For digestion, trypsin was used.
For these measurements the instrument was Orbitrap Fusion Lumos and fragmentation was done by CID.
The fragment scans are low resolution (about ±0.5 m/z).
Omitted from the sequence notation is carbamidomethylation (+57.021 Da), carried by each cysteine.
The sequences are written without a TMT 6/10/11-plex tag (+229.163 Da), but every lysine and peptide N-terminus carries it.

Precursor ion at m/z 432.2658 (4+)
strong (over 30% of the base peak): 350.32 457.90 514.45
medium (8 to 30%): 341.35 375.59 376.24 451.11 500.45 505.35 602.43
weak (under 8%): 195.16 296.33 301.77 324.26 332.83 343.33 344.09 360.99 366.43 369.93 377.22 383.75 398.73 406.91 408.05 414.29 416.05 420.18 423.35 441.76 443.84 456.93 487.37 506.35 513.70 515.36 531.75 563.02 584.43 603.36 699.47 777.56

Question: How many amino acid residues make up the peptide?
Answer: A total of 11 residues.

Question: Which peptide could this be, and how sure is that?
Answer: {"LPSHLHLPPEK": "99%"}

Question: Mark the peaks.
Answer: 376.24 is y1+, 505.35 is y2+, 602.43 is y3+, 301.77 is y3++, 350.32 is y4++, 406.91 is y5++, 343.33 is b1+, 457.90 is b6++, 514.45 is b7++, 563.02 is b8++, 375.59 is b8+++, 451.11 is b10+++, 487.37 is y2-H2O+, 377.22 is y1+ 13C, 506.35 is y2+ 13C, 603.36 is y3+ 13C

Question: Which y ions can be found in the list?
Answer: y1, y2, y3, y4 and y5.

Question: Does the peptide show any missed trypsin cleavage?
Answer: None were missed.

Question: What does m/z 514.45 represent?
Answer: m/z 514.45 corresponds to b7++, i.e. the first 7 residues (LPSHLHL), charge 2+.